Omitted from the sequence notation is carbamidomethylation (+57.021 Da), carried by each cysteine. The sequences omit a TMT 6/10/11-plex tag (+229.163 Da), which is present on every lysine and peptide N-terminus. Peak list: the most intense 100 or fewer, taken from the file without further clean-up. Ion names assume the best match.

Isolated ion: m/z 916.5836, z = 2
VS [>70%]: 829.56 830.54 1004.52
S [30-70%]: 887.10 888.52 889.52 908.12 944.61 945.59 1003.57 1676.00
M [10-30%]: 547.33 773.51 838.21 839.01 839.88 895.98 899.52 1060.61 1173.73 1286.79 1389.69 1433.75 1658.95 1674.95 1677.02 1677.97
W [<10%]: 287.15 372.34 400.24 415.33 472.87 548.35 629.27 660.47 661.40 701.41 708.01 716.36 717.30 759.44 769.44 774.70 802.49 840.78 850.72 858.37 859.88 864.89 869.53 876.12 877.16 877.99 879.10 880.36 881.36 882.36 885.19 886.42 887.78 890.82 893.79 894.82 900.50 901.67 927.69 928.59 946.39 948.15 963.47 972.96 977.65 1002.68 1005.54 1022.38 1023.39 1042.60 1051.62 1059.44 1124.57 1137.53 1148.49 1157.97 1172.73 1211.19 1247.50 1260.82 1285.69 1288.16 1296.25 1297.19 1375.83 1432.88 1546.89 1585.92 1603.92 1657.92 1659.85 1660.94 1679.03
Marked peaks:
287.15  b1
372.34  a2
400.24  b2
415.33  y3
472.87  y6²⁺
547.33  b3
548.35  b3+i
660.47  b4
773.51  b5
774.70  b5+i
829.56  y5
888.52  b6
944.61  y6
1003.57  b7
1042.60  y7-NH3
1172.73  y8
1432.88  y10
Best hit: GLFIIDDKGILR[Methyl], low, 45% or GLFIIDD[Methyl]KGILR, very low, 5%
Same sequence; the site is what is uncertain.

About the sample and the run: The specimen is from Homo sapiens. The digesting enzyme was trypsin. Fragmentation: CID; instrument: Orbitrap Fusion Lumos. Expect fragment mass errors of up to 0.5 m/z.